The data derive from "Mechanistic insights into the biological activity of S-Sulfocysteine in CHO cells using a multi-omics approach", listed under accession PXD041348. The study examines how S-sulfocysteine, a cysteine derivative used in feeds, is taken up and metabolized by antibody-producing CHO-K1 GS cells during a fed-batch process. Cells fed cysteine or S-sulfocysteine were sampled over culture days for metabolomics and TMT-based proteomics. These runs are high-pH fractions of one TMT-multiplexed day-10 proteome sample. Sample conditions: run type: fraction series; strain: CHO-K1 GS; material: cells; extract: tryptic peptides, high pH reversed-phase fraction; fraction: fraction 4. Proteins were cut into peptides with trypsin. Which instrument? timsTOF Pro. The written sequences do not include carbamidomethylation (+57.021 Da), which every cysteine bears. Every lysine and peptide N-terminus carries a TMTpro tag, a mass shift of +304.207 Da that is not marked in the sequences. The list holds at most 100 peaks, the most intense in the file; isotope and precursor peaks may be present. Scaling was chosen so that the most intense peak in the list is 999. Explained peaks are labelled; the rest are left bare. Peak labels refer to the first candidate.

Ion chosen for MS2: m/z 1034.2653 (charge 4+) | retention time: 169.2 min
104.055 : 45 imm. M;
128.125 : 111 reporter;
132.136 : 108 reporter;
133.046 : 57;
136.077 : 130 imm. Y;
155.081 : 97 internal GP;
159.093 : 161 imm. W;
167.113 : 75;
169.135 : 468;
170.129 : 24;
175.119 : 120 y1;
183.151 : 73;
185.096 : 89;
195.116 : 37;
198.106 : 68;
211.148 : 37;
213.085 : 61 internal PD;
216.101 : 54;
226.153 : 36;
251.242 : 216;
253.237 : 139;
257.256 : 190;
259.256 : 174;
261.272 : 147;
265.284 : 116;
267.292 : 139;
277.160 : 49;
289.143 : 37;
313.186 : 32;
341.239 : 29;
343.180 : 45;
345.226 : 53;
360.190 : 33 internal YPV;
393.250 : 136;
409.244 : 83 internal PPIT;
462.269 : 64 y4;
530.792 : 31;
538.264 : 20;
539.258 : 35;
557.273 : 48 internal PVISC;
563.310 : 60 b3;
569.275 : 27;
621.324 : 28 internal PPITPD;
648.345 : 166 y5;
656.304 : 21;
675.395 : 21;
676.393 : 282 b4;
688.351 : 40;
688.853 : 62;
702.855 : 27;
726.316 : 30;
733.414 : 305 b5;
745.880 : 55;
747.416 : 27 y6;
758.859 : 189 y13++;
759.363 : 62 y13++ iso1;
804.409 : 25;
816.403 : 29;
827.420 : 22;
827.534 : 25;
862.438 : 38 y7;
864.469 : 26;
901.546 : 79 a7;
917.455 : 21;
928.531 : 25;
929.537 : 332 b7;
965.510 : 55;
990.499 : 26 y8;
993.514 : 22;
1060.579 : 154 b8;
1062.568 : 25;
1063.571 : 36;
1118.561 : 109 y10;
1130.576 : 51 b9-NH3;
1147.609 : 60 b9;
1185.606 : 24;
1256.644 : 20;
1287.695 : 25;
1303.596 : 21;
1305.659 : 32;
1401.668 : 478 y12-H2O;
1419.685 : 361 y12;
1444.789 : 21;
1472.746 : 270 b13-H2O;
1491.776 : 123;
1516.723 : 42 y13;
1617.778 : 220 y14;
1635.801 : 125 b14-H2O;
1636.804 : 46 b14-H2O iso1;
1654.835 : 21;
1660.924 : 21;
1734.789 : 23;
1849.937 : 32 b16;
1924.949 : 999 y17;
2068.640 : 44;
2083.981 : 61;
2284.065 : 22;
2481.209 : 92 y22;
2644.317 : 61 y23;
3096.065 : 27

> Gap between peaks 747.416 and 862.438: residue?
The interval measures 115.022 and matches aspartate (D), residue mass 115.027.

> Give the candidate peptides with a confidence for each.
SNGLGPVMSGNTAYPVISCPPITPDWGAQDVWSSLR
Match probability: 99%

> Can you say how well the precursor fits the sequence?
The error is +0.2 ppm, given a calculated m/z of 1034.2651.

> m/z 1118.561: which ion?
For m/z 1118.561, the assignment is y10: the last 10 residues (GAQDVWSSLR), charge 1+.

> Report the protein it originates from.
Bifunctional phosphoribosylaminoimidazole carboxylase/phosphoribosylaminoimidazole succinocarboxamide synthetase (Paics, A0A9J7F414), residues 375 to 410; the same sequence is also encoded elsewhere (other genes: 2).

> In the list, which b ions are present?
b3, b4, b5, b7, b8, b9 and b16.